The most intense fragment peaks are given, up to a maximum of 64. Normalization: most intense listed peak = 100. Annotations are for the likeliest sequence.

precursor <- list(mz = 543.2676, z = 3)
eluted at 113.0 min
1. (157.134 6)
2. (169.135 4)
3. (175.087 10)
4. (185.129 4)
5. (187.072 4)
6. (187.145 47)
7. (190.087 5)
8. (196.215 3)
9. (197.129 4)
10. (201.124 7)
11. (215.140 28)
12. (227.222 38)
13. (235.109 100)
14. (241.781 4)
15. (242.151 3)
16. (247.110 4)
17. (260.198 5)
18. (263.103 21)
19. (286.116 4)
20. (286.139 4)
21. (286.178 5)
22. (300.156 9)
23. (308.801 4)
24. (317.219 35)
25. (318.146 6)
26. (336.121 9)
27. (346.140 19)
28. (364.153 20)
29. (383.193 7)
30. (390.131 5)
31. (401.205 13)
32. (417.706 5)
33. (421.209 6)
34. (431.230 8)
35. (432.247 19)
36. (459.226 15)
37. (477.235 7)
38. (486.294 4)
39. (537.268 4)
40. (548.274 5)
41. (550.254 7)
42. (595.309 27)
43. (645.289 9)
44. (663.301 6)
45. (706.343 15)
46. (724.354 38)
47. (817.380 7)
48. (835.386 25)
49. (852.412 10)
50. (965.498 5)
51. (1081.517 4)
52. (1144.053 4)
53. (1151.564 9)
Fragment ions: 260.198 (y_2), 317.219 (y_3), 432.247 (y_4), 595.309 (y_5), 724.354 (y_6), 852.412 (y_7), 965.498 (y_8), 1151.564 (y_10), 263.103 (b_2), 364.153 (b_3), 477.235 (b_4), 548.274 (b_5), 663.301 (b_6), 706.343 (y_6-H2O), 835.386 (y_7-NH3), 417.706 (y_7-H2O²⁺), 346.140 (b_3-H2O), 459.226 (b_4-H2O), 645.289 (b_6-H2O), 235.109 (a_2), 537.268 (prec-H2O³⁺), 157.134 (int. LA-CO), 185.129 (int. LA), 187.072 (int. AD), 187.145 (int. TL-CO), 197.129 (int. TL-H2O), 215.140 (int. TL), 242.151 (int. LQ), 286.139 (int. DGL), 286.178 (int. TLA), 300.156 (int. LAD), 336.121 (int. YDG), 401.205 (int. TLAD)
Best hit: DFTLADLQEYDGLK
Confidence: confident
Mass error: +2.0 ppm
Share of listed intensity explained: 79%
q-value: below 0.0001
Protein: Membrane-associated progesterone receptor component 1 (pgrmc1, Q5U3G0)
Protein positions: 59-72
Observed mass: 1626.781 Da
Order not shown by the fragments: D1-F2, L13-K14

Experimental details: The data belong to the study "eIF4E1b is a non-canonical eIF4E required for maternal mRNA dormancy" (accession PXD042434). The sample was obtained from Danio rerio. The protease here was trypsin. For these spectra the fragmentation method was HCD.